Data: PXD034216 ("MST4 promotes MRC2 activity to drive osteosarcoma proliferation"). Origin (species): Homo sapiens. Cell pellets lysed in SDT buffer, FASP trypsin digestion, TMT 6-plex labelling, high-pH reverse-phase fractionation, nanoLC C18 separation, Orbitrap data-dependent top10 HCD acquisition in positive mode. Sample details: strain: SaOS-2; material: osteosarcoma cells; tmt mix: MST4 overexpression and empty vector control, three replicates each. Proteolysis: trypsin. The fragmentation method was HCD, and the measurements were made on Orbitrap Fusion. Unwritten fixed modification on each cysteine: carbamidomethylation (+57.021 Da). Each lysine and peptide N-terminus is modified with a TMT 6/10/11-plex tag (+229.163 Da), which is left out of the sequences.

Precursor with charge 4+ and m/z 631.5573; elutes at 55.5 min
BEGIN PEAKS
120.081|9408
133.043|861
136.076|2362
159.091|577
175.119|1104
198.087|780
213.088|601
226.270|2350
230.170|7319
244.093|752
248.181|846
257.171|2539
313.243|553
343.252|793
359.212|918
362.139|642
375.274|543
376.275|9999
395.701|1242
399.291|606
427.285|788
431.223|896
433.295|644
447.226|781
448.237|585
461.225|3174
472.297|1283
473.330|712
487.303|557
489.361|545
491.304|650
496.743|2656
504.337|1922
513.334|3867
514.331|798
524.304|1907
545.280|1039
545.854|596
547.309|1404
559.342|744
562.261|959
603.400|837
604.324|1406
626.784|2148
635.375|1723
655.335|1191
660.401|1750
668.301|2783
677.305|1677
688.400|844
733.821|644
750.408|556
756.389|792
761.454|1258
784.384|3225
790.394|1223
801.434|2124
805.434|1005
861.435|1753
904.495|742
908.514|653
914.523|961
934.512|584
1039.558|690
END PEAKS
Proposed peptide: PS[Dehydrated]QMEHAMETMMFTFHK (confidence 0.85)
Chemical formula: C106[13C]8H173N25[15N]2O29S4 | Bond coverage: 13 of 16 | From protein: Protein S100-A10 (S100A10, P60903) | Residues: 2-18 | Taxon: Homo sapiens | Residues whose order the peaks leave open: P1-Q3, M4-E5
Fragment annotation: 120.08 -> Imm-F | 198.09 -> int S[Dehydrated]Q | 230.17 -> cleaved tag | 257.17 -> y2²⁺ | 362.14 -> int MET | 376.28 -> y1 | 461.23 -> b6²⁺ | 496.74 -> b7²⁺ | 513.33 -> y2 | 524.30 -> b3 | 562.26 -> b8²⁺ | 626.78 -> b9²⁺ | 660.40 -> y3 | 668.30 -> b10-H2O²⁺ | 677.31 -> b10²⁺ | 733.82 -> b11-H2O²⁺ | 756.39 -> a5 | 761.45 -> y4 | 784.38 -> b5 | 908.51 -> y5 | 1039.56 -> y6